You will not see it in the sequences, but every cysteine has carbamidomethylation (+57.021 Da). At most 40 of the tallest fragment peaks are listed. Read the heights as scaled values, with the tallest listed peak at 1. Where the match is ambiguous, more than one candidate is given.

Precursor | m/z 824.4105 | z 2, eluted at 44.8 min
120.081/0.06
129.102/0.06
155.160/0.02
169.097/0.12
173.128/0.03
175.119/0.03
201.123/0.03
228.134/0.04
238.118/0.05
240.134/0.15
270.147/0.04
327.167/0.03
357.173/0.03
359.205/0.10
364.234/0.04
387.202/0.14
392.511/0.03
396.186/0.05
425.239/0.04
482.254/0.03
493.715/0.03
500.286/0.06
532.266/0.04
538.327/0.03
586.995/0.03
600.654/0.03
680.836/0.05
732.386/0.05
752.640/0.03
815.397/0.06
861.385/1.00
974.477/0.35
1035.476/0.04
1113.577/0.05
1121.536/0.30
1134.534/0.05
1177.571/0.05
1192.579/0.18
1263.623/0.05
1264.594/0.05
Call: LSSPAAFLPACSSPSR [99%]
Modifications: only the fixed ones | Molecular formula: C71H114N20O23S | Calculated monoisotopic mass: 1646.8086 Da | Error: -1.3 ppm | Intensity explained: 76% | Bonds covered: 9 of 15 | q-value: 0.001 | From protein: C2 domain-containing protein 5 (C2cd5, Q7TPS5) | Location: 248-263 | Precursor neutral mass: 1646.806 Da | Order taken from the database: L1-S2, P9-S13, P14-S15
Explained peaks: 861.385 -> y8, 974.477 -> y9, 1121.536 -> y10, 1192.579 -> y11, 240.134 -> PAA internal, 387.202 -> PAAF internal, 169.097 -> PA internal, 359.205 -> y3, 120.081 -> immonium F, 815.397 -> precursor-H2O(2+), 500.286 -> PAAFL internal, 680.836 -> y13(2+), 1263.623 -> y12, 270.147 -> b3-H2O, 201.123 -> b2, 327.167 -> SPAA internal, 175.119 -> y1, 173.128 -> a2

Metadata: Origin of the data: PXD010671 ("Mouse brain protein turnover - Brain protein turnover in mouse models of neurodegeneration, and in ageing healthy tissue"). Sample species: Mus musculus. Experimental condition: medium: heavy lysine (13C6-lysine) diet. Proteolysis: trypsin. Peptides were fragmented with HCD and the spectra were recorded on Q Exactive.